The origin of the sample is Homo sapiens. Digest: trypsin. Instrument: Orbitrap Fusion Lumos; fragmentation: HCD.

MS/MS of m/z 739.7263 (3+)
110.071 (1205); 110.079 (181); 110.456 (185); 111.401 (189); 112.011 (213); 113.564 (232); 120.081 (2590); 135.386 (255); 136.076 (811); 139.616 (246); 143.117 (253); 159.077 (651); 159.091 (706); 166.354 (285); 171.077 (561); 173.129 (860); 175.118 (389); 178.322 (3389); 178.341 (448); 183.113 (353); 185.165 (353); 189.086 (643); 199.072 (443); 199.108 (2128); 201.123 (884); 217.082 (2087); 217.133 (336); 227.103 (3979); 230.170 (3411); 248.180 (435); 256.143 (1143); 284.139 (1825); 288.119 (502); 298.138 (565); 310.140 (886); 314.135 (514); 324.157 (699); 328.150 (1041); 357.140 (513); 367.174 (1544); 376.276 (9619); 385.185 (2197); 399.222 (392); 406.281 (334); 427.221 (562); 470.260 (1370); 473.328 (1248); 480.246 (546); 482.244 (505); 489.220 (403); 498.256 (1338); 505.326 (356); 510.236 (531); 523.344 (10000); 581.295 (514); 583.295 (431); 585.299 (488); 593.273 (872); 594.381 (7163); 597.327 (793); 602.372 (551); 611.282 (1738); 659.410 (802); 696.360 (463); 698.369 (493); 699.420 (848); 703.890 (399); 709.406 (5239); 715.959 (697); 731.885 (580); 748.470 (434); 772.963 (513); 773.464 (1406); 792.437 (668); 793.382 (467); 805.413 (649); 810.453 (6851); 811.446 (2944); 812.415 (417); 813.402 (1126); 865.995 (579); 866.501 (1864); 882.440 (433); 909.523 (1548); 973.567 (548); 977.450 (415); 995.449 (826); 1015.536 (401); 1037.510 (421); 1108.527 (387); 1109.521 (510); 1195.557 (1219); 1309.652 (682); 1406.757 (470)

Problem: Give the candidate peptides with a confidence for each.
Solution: LSPEPWTPETGLVTDAFK[TMT6plex]
Reliability: 99%

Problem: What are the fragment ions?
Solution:
- 120.08: immonium F
- 159.08: int. TG
- 159.09: immonium W
- 173.13: a2
- 183.11: b2-18
- 189.09: int. TD-28
- 199.07: int. TD-18
- 199.11: int. TP
- 201.12: b2
- 217.08: int. TD
- 227.10: int. PE
- 230.17: tag ion
- 256.14: int. PW-28
- 284.14: int. PW
- 288.12: int. ETG
- 310.14: int. TPE-18
- 314.14: int. SPE
- 324.16: int. PEP
- 328.15: int. TPE
- 367.17: int. PWT-18
- 376.28: y1
- 385.19: int. PWT
- 399.22: a4
- 427.22: b4
- 498.26: int. PETGL
- 510.24: int. PEPW
- 523.34: y2
- 594.38: y3
- 597.33: int. PETGLV
- 611.28: int. PEPWT
- 703.89: y11^2
- 709.41: y4
- 792.44: y5-18
- 793.38: b7-18
- 810.45: y5
- 909.52: y6
- 1195.56: b11
- 1406.76: y11

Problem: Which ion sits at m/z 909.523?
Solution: Assignment for m/z 909.523: y6, i.e. the last 6 residues (VTDAFK), charge 1+.